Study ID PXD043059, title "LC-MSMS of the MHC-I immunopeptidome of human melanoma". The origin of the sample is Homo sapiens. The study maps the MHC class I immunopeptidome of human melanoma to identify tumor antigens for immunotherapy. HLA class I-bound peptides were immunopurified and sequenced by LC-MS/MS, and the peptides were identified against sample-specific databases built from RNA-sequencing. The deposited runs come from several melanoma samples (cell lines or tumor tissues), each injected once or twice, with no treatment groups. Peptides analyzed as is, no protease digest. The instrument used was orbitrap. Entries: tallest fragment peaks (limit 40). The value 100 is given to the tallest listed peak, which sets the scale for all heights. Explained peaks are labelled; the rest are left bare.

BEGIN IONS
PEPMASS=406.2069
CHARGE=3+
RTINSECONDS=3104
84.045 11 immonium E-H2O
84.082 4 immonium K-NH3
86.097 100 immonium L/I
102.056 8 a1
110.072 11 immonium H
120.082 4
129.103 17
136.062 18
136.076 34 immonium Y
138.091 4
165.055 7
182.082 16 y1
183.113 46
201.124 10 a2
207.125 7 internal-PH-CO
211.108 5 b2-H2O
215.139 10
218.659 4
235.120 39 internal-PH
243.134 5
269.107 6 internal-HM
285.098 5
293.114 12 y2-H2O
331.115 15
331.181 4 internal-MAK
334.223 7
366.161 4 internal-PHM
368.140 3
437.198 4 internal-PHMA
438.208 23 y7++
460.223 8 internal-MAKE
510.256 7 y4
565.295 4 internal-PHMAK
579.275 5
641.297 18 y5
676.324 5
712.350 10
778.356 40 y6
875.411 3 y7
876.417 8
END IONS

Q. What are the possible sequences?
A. EVIPHMAKEY
Chance of being right: 99%

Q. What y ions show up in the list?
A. y1, y4, y5, y6 and y7.